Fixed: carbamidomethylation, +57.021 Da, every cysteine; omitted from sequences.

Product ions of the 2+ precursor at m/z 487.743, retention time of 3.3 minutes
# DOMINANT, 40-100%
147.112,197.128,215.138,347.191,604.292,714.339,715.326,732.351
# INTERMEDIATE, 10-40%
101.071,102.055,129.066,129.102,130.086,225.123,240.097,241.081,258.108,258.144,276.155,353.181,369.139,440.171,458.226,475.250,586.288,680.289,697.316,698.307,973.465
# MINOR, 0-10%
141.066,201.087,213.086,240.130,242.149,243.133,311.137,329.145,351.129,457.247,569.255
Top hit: ELQEQAEK [confident]
Modified residues: none | Explained intensity: 70% | Bonds covered: 6 of 7 | Stretches of unproven order: E1-L2
Labelled peaks: 101.071 imm(Q), 102.055 a1, 129.102 y1-H2O, 130.086 y1-NH3, 147.112 y1, 201.087 int(AE), 215.138 a2, 225.123 b2-H2O, 240.097 int(QE-H2O), 242.149 int(LQ), 243.133 b2, 258.108 int(QE), 258.144 y2-H2O, 276.155 y2, 311.137 int(EQA-H2O), 329.145 int(EQA), 347.191 y3, 353.181 b3-H2O, 458.226 y4-NH3, 475.250 y4, 604.292 y5, 714.339 y6-H2O, 715.326 y6-NH3, 732.351 y6

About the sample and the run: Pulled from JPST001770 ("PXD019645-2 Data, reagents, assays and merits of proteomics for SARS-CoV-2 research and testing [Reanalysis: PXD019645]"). Digestion of the proteins employed trypsin. Instrument = Orbitrap Fusion Lumos.